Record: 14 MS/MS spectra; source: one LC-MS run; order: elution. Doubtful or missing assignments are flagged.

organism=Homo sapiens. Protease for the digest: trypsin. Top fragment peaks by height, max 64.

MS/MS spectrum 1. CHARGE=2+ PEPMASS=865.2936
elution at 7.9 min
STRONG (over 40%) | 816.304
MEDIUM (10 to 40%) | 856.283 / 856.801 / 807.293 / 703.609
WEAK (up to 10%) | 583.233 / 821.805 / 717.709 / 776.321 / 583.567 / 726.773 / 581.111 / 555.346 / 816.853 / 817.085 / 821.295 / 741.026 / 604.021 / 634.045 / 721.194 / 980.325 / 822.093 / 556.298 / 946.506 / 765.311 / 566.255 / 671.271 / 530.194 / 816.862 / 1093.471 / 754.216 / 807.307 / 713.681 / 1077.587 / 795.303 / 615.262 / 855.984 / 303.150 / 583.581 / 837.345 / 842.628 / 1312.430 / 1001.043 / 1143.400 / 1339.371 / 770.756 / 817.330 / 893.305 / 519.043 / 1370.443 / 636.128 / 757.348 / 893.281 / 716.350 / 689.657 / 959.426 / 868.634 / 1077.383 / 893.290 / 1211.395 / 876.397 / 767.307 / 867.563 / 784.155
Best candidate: RSHDS[Phospho]DDSDY[Phospho]ASSK
P(correct): 25%
Lower-ranked matches: RSHDS[Phospho]DDSDYASS[Phospho]K 10%; RS[Phospho]HDSDDSDY[Phospho]ASSK 5%; RSHDS[Phospho]DDSDYAS[Phospho]SK 5%
Matched peaks, assuming the first: b(7)-98 795.30 | precursor-98^2+ 816.30 | precursor-18^2+ 856.28 | b(7) 893.28 | b(8) 980.33

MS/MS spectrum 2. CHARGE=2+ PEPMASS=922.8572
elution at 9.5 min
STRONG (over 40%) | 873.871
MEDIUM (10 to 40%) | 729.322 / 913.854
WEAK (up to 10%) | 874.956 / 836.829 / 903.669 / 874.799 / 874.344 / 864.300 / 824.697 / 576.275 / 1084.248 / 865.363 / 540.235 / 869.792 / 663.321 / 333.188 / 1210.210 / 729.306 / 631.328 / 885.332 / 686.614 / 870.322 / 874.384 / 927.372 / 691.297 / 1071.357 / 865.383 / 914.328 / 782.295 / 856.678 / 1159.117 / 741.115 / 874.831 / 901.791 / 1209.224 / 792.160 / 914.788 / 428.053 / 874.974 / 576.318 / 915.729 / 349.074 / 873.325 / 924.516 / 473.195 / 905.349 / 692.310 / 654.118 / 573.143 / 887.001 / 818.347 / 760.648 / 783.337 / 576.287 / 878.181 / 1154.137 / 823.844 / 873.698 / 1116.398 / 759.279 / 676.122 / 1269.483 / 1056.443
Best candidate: GDRGEVDSNGS[Phospho]DGGEASR
P(correct): 55%
Lower-ranked matches: GDRGEVDS[Phospho]NGSDGGEASR 35%
From protein: Lysine-specific demethylase 3B (KDM3B, Q7LBC6)
Matched peaks, assuming the first: y(3) 333.19 | y(6) 576.28 | y(7) 691.30 | b(7) 729.32 | y(16)^2+ 836.83 | precursor-98^2+ 873.87 | y(17)-18^2+ 885.33 | precursor-18^2+ 913.85 | b(11)-98 1056.44 | y(11) 1116.40

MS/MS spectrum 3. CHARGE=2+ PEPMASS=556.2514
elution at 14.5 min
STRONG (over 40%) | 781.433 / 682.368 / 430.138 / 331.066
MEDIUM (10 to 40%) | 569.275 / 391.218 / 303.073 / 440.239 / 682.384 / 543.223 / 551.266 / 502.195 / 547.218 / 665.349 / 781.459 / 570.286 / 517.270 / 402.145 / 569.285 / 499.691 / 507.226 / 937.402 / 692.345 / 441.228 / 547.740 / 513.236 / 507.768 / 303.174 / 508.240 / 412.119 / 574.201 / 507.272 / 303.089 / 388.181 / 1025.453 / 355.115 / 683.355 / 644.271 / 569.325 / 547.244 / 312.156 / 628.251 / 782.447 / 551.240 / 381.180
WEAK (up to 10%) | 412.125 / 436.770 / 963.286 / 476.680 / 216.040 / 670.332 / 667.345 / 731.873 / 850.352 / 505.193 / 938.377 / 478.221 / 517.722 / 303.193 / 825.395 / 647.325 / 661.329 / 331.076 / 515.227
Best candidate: SY[Phospho]VLEHQR
P(correct): 99%
Modified residues: phosphorylation on Y2
Elemental formula: C45H71N14O17P
From protein: Zinc finger protein 445 (ZNF445, P59923)
Stretches of unproven order: S1-Y2, Q7-R8
Matched peaks: a(2) 303.07 | y(2) 303.17 | b(2) 331.07 | y(6)^2+ 391.22 | a(3) 402.15 | b(3)-18 412.13 | b(3) 430.14 | y(3) 440.24 | a(4) 515.23 | b(4) 543.22 | precursor-18^2+ 547.24 | precursor-17^2+ 547.74 | y(4)-18 551.27 | y(4) 569.28 | y(5)-17 665.35 | y(5) 682.37 | y(6) 781.43

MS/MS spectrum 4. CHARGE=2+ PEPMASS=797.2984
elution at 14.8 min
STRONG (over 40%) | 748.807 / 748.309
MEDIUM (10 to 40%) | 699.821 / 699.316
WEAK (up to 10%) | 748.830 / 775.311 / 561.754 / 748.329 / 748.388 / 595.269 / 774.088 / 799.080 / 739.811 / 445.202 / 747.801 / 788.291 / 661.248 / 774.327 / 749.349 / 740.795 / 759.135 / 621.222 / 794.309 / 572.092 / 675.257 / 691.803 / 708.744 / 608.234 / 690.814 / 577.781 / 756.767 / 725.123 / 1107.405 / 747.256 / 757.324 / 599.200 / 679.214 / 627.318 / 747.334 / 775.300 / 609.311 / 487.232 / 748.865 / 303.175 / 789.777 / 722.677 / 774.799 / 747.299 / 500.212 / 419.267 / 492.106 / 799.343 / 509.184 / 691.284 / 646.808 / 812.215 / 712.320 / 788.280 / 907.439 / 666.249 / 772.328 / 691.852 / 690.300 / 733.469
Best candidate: DEELS[Phospho]SEES[Phospho]PRR
P(correct): 50%
Lower-ranked matches: DEELSS[Phospho]EES[Phospho]PRR 35%
From protein: Chromatin-remodeling ATPase INO80 (INO80, Q9ULG1)
Matched peaks, assuming the first: y(9)-98^2+ 561.75 | y(4) 595.27 | b(11)-98^2+ 661.25 | y(10)-18^2+ 666.25 | y(10)^2+ 675.26 | precursor-98^2+ 748.31 | precursor-98^2+ isotope 748.81 | precursor-18^2+ 788.29 | y(8) 1107.41

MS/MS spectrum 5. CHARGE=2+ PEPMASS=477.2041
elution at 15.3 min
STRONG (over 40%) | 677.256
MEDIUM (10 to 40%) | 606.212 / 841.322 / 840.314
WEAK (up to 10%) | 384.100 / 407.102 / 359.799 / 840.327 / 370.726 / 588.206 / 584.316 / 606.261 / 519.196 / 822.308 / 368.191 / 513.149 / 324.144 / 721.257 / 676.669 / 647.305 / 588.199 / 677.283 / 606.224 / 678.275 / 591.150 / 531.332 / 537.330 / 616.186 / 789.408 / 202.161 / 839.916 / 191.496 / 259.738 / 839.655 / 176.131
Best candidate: LYASY[Phospho]EK
P(correct): 75%
Matched peaks: y(4)-18 588.21 | y(4) 606.21 | y(5) 677.26 | y(6)-18 822.31 | y(6) 840.31

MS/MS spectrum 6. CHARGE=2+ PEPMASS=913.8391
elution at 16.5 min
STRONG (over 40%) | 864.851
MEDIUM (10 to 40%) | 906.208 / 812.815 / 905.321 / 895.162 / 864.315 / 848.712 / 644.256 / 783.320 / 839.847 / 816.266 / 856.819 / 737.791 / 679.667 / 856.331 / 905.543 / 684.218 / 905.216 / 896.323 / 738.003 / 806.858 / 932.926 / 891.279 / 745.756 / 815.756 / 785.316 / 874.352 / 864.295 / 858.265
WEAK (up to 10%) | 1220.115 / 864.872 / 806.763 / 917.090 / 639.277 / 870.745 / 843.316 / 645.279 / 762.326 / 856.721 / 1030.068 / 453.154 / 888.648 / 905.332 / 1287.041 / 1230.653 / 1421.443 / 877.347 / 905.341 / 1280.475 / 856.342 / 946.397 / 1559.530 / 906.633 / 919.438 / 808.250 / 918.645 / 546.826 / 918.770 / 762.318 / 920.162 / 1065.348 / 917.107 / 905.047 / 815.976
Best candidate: DSYSSSRS[Phospho]DLY[Phospho]SSGR
P(correct): 50%
Lower-ranked matches: DSY[Phospho]SSSRSDLY[Phospho]SSGR 25%; DSYSS[Phospho]SRSDLY[Phospho]SSGR 5%; DSYSSS[Phospho]RSDLY[Phospho]SSGR 5%
From protein: RNA-binding motif protein, X chromosome (RBMX, P38159)
Matched peaks, assuming the first: b(4) 453.15 | b(12)-18^2+ 745.76 | y(6) 762.32 | b(7) 783.32 | y(13)^2+ 812.82 | y(14)^2+ 856.33 | precursor-98^2+ 864.85 | y(7) 877.35 | precursor-17^2+ 905.32 | b(9) 1065.35 | b(11) 1421.44

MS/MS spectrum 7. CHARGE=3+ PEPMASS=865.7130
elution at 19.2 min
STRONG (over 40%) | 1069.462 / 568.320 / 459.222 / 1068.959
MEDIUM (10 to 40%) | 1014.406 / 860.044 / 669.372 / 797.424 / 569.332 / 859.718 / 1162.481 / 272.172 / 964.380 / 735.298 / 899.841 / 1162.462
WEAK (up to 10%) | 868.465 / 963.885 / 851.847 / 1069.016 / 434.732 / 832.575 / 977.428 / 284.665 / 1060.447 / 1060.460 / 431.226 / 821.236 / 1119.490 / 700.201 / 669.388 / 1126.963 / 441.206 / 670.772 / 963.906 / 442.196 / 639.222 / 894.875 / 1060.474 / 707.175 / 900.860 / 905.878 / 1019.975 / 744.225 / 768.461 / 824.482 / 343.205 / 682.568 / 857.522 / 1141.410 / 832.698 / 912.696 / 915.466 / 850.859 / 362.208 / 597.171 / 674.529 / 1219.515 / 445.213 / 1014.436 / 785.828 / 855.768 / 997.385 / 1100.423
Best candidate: SASNVPSGKS[Phospho]TDEEEEAQTPQAPR
P(correct): 40%
Lower-ranked matches: SASNVPSGKST[Phospho]DEEEEAQTPQAPR 35%; SASNVPS[Phospho]GKSTDEEEEAQTPQAPR 15%
From protein: REST corepressor 3 (RCOR3, Q9P2K3)
Matched peaks, assuming the first: y(2) 272.17 | y(5)^2+ 284.67 | y(3) 343.21 | a(5) 431.23 | y(8)^2+ 434.73 | b(5)-18 441.21 | b(5)-17 442.20 | b(5) 459.22 | y(5) 568.32 | y(6) 669.37 | b(13)^2+ 670.77 | b(14)^2+ 735.30 | y(7) 797.42 | b(17)-98^2+ 850.86 | precursor-17^3+ 860.04 | y(8) 868.47 | b(18)^2+ 963.89 | b(18)^2+ isotope 964.38 | b(19)^2+ 1014.41 | y(19)-98^2+ 1019.98 | y(19)-17^2+ 1060.45 | y(19)^2+ 1068.96 | y(19)^2+ isotope 1069.46 | b(21)^2+ 1126.96 | b(22)^2+ 1162.48

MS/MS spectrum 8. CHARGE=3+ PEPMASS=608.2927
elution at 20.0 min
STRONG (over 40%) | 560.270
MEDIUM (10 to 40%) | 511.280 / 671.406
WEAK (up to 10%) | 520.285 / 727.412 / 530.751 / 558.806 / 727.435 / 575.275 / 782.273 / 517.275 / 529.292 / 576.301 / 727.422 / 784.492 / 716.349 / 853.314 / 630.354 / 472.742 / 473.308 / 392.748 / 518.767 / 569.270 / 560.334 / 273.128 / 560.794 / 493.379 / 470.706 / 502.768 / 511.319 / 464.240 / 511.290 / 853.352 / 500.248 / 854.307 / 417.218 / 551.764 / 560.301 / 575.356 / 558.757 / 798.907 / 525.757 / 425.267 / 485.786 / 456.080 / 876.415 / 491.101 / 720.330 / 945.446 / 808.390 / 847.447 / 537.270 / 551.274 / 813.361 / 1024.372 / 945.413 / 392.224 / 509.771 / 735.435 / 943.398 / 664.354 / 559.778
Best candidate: RS[Phospho]AEEEAADLPTKPTK
P(correct): 90%
Modified residues: phosphorylation on S2
Elemental formula: C73H124N21O31P
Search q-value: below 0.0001
From protein: PEST proteolytic signal-containing nuclear protein (PCNP, Q8WW12)
Stretches of unproven order: R1-E6, A8-D9, P11-T12, K13-K16
Matched peaks: y(7)^2+ 392.75 | y(4) 473.31 | y(9)^2+ 485.79 | y(6) 671.41 | b(6) 782.27 | y(7) 784.49 | b(7) 853.31

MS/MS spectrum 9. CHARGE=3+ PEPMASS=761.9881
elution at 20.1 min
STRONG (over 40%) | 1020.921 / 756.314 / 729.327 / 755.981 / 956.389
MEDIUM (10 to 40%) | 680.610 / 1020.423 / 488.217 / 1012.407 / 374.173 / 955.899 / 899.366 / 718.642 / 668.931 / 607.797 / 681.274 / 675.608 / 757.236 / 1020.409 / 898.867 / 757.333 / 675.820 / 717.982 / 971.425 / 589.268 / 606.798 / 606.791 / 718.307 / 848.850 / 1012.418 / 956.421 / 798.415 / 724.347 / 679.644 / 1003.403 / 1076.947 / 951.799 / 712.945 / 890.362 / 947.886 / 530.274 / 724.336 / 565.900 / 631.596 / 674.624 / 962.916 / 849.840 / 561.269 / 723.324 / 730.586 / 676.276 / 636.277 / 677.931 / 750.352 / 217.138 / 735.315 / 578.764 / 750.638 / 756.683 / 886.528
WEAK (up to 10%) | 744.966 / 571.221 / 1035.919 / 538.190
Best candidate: MLENTDNSS[Phospho]PSTEHSQGLEK
P(correct): 65%
Lower-ranked matches: MLENTDNS[Phospho]SPSTEHSQGLEK 20%
From protein: Zinc finger CCCH-type antiviral protein 1-like (ZC3HAV1L, Q96H79)
Matched peaks, assuming the first: a(2) 217.14 | b(3) 374.17 | b(4) 488.22 | a(5) 561.27 | b(5) 589.27 | y(11)^2+ 606.80 | y(18)^3+ 680.61 | y(19)^3+ 718.31 | y(19)^3+ isotope 718.64 | precursor-98^3+ 729.33 | precursor-18^3+ 755.98 | precursor-17^3+ 756.31 | y(7) 798.42 | y(16)-17^2+ 890.36 | y(16)^2+ 898.87 | b(17)-98^2+ 899.37 | y(17)^2+ 955.90 | y(18)-98^2+ 971.43 | y(18)^2+ 1020.41 | b(19)-98^2+ 1020.42 | y(19)^2+ 1076.95

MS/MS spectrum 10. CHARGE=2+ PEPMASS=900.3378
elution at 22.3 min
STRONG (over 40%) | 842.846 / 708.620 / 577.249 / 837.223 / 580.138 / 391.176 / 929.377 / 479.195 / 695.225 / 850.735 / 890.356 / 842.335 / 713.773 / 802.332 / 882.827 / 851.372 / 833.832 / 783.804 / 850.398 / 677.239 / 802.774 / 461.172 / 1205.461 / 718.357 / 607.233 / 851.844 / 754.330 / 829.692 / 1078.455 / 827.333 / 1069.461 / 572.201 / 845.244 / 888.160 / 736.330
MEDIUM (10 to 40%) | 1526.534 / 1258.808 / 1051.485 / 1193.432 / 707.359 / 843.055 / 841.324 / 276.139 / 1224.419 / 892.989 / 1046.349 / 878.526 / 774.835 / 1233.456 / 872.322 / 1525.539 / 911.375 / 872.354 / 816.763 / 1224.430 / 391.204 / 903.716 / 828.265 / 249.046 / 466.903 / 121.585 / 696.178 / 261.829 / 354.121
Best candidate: FQDSEFSS[Phospho]SQGEDEK
P(correct): 35%
Lower-ranked matches: FQDSEFSSS[Phospho]QGEDEK 30%; FQDSEFS[Phospho]SSQGEDEK 25%
From protein: Soluble lamin-associated protein of 75 kDa (FAM169A, Q9Y6X4)
Matched peaks, assuming the first: b(2) 276.14 | y(3) 391.18 | b(4)-17 461.17 | y(5) 577.25 | b(5) 607.23 | y(13)-98^2+ 713.77 | b(7) 841.32 | y(9) 1046.35 | y(10) 1193.43

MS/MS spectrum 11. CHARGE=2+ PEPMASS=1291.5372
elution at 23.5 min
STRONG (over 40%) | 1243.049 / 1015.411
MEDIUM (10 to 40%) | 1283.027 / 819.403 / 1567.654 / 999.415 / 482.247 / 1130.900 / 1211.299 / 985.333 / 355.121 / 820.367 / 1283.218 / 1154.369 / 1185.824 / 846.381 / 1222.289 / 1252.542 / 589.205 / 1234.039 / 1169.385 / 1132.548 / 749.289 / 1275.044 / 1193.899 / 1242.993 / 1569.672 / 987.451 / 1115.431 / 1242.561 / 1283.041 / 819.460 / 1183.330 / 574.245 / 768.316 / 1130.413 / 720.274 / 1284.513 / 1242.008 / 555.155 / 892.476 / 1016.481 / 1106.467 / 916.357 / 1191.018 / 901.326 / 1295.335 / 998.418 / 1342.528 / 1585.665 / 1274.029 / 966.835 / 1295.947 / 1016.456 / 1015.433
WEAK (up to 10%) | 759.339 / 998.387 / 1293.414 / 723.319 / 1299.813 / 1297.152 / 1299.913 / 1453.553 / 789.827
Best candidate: QENC[Carbamidomethyl]GAQQVPAGPGTST[Phospho]PPSS[Phospho]PVR
P(correct): 20%
Lower-ranked matches: QENC[Carbamidomethyl]GAQQVPAGPGTS[Phospho]TPPSS[Phospho]PVR 10%; QENC[Carbamidomethyl]GAQQVPAGPGTSTPPS[Phospho]S[Phospho]PVR 5%; QENC[Carbamidomethyl]GAQQVPAGPGTST[Phospho]PPS[Phospho]SPVR 5%
Matched peaks, assuming the first: b(3)-17 355.12 | b(5) 589.21 | b(8) 916.36 | b(9)-17 998.39 | b(9) 1015.43 | precursor-98^2+ 1242.56 | precursor-17^2+ 1283.03 | y(12) 1342.53 | y(14)-17 1453.55 | y(15) 1567.65

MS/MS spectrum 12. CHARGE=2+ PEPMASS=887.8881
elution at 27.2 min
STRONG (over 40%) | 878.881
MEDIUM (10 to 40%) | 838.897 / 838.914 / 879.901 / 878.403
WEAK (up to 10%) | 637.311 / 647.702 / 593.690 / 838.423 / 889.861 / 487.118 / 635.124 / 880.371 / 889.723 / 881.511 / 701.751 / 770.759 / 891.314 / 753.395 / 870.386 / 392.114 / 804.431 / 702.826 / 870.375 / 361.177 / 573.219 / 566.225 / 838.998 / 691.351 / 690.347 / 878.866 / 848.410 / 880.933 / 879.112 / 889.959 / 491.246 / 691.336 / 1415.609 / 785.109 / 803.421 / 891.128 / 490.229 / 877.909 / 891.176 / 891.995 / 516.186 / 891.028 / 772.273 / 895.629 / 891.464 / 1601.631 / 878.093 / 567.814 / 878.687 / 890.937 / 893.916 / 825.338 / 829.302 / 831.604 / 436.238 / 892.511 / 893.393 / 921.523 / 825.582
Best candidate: EQDEAY[Phospho]RLSLEADR
P(correct): 90%
Modified residues: phosphorylation on Y6
Elemental formula: C70H112N21O31P
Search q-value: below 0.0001
From protein: FAS-associated factor 1 (FAF1, Q9UNN5)
Stretches of unproven order: E1-E4, Y6-R7, S9-L10, A12-R14
Matched peaks: y(3) 361.18 | y(4) 490.23 | b(5) 573.22 | y(10)^2+ 637.31 | y(6) 690.35 | y(7) 803.42 | precursor-98^2+ 838.90 | precursor-18^2+ 878.88

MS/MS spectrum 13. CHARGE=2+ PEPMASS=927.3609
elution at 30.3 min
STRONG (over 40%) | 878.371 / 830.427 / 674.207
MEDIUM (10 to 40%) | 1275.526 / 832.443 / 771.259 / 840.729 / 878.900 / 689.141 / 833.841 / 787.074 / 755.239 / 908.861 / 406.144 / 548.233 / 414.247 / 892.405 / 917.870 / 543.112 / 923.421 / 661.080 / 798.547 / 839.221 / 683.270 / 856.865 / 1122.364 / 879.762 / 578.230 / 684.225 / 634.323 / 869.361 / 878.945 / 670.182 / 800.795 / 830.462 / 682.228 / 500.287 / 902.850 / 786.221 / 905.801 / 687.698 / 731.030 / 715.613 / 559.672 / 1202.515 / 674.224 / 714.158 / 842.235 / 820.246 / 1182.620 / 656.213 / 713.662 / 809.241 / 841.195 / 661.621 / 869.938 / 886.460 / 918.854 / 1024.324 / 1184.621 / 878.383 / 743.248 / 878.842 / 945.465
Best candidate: RGS[Phospho]WDS[Phospho]LPDTSTTDR
P(correct): 55%
Matched peaks: y(10)-17^2+ 578.23 | b(5) 682.23 | b(12)-98^2+ 683.27 | precursor-98^2+ 878.37 | y(8) 892.41 | precursor-17^2+ 918.85

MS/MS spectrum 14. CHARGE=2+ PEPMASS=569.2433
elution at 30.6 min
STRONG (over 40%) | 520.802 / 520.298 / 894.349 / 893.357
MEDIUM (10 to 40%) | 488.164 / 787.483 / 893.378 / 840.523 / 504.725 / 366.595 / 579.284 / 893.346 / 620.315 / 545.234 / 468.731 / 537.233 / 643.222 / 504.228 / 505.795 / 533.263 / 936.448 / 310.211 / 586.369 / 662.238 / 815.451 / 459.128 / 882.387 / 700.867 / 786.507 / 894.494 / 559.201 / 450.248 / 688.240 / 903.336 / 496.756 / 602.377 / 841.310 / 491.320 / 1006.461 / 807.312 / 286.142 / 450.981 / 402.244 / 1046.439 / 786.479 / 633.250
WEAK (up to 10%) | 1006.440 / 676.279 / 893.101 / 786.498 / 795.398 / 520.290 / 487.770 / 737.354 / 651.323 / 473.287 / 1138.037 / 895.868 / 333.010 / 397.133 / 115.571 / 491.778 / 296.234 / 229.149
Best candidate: MLY[Phospho]AEFQR
P(correct): 90%
Modified residues: phosphorylation on Y3
Elemental formula: C48H73N12O16PS
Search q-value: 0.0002
From protein: Single-strand DNA endonuclease ASTE1 (ASTE1, Q2TB18)
Stretches of unproven order: F6-R8
Matched peaks: y(3) 450.25 | b(3) 488.16 | b(4) 559.20 | y(4) 579.28 | b(5) 688.24 | y(6) 893.36 | y(7) 1006.44